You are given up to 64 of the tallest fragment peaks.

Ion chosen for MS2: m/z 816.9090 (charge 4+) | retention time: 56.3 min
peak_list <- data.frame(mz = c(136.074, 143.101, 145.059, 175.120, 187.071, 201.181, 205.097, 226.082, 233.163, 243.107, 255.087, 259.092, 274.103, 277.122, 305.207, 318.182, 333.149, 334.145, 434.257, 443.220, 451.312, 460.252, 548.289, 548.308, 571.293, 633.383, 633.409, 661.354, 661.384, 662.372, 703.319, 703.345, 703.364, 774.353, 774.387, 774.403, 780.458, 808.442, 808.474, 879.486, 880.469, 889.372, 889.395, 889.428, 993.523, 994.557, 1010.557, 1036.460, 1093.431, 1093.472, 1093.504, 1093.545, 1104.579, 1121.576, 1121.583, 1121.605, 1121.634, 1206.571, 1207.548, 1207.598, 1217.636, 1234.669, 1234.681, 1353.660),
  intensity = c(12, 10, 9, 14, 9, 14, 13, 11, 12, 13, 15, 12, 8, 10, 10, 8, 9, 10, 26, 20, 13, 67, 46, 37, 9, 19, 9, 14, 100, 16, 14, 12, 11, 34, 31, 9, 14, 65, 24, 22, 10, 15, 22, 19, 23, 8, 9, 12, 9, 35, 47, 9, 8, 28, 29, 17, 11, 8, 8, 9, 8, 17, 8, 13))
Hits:
- [+304.2054]-ENIFANQLLFGSSGEFLGFDANEPTSR	0.99
Molecular formula: C139[13C]7H218N37[15N]O47
Intensity explained: 57%
Bonds covered: 17 of 26
Peak assignments: b3 (661.38); y4 (460.25); b4 (808.44); y10 (1093.50); b2 (548.29); y7 (774.39); b7 (1121.58); b1 (434.26); b6 (993.52); y8 (889.40); b5 (879.49); y4-NH3 (443.22); a3 (633.38); b8 (1234.67); a4 (780.46); y1 (175.12); y12 (1353.66); NQ internal (243.11); FG internal (205.10); y9 (1036.46); y6 (703.35); y5-H2O (571.29); GE internal (187.07); y11 (1206.57); SGE internal (274.10); LFG internal (318.18); b8-NH3 (1217.64); b7-NH3 (1104.58)

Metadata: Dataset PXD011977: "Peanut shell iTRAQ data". The origin of the sample is Arachis hypogaea. The sample: run type: fraction series; material: shell; extract: high-pH reversed-phase peptide fraction; itraq channels: mixed treatment conditions. Digested with trypsin. Instrument for these spectra: TripleTOF 5600.